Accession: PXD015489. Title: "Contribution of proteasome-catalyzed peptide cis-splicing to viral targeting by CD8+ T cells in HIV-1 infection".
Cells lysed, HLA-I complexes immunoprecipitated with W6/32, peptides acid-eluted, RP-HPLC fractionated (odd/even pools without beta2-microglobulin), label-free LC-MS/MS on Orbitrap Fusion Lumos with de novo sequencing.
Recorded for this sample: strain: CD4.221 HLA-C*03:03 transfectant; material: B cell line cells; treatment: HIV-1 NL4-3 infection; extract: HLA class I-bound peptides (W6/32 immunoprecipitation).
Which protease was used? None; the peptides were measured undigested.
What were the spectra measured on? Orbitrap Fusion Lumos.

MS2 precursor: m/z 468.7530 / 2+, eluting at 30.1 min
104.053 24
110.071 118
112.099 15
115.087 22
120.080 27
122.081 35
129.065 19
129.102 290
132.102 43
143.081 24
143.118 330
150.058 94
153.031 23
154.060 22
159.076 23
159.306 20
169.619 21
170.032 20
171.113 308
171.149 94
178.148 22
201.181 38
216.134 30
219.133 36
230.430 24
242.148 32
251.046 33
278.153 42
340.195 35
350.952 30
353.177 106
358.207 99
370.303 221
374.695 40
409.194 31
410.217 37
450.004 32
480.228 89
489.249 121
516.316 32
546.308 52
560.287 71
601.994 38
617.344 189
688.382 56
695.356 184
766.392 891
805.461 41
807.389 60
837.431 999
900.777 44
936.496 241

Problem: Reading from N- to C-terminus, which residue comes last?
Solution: Methionine, symbol M.

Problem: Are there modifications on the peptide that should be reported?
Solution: No modifications to list.

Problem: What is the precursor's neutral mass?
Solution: Evaluating 2 × (m/z − 1.00728) gives 935.491 Da.

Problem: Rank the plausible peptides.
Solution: VAASKAMKM 99%

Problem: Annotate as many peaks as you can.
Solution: 104.053 Imm-M | 115.087 int(AA-28) | 143.081 int(AA) | 143.118 a2 | 150.058 y1 | 159.076 int(AS) | 171.113 b2 | 216.134 int(SK) | 242.148 b3 | 278.153 y2 | 358.207 int(AASK) | 374.695 y7-18^2 | 409.194 y3 | 410.217 y8-18^2 | 480.228 y4 | 695.356 y6 | 766.392 y7 | 837.431 y8 | 936.496 parent

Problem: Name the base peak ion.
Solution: The ion y8 accounts for m/z 837.431: the last 8 residues (AASKAMKM), charge 1+.

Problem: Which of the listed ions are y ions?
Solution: y1, y2, y3, y4, y6, y7 and y8.

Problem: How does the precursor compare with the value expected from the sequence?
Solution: Calc. m/z 468.7539, error -1.9 ppm.

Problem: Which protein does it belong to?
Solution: Eukaryotic translation initiation factor 3 subunit C-like protein (EIF3CL, B5ME19), residues 739 to 747 (not unique: other genes encoding it, 1).